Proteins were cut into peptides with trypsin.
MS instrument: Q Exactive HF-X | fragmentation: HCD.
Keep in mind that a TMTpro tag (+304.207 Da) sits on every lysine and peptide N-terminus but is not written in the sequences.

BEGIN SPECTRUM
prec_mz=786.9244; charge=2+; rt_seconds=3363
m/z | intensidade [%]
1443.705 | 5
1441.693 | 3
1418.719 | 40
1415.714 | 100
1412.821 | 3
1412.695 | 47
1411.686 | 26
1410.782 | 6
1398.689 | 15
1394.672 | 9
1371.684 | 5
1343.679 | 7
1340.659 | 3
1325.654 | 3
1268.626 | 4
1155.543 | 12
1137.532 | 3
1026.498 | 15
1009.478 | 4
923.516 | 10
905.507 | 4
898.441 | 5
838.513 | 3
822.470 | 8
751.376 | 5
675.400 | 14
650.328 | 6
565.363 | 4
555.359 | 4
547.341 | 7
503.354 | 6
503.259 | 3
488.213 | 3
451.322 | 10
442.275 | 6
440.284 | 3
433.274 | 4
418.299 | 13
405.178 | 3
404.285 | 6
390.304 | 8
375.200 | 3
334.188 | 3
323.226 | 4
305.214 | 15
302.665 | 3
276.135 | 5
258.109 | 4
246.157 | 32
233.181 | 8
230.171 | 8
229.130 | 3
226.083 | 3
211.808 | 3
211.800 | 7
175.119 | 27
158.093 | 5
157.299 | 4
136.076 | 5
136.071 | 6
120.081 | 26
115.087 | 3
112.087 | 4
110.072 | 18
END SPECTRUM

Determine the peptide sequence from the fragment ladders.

Precursor at m/z 786.9244 and 2+, hence neutral mass 1571.834 Da.

y-ion ladder, read starting at the C-terminus, from H2O plus a proton (19.018):
y1 175.119: +156.101 = R
y2 246.157: +71.038 = A
y3 375.200: +129.043 = E
y4 503.259: +128.059 = Q
y5 650.328: +147.069 = F
y6 751.376: +101.048 = T
y7 898.441: +147.065 = F
y8 1026.498: +128.057 = Q
y9 1155.543: +129.045 = E
Last y ion to whole peptide (MH+): 417.30 = L/I with the terminal +304.21

b fragments, read from the N-terminus, starting with one proton (1.007):
b1 418.299: +417.292 = L/I with the terminal +304.21
b2 547.341: +129.042 = E
b3 675.400: +128.059 = Q
b4 822.470: +147.070 = F
b5 923.516: +101.046 = T

The matched peptide is LEQFTFQEAR, calculated mass 1571.827 Da. The masses do not tell L from I, so that choice is not read from the ladders.

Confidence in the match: 0.99
Explained peaks: 112.087 = R-NH3 immonium, 120.081 = F immonium, 158.093 = y1-NH3, 175.119 = y1, 229.130 = y2-NH3, 246.157 = y2, 305.214 = tag ion, 375.200 = y3, 390.304 = a1, 405.178 = int. EQF, 418.299 = b1, 503.259 = y4, 547.341 = b2, 650.328 = y5, 675.400 = b3, 751.376 = y6, 822.470 = b4, 898.441 = y7, 905.507 = b5-H2O, 923.516 = b5, 1009.478 = y8-NH3, 1026.498 = y8, 1137.532 = y9-H2O, 1155.543 = y9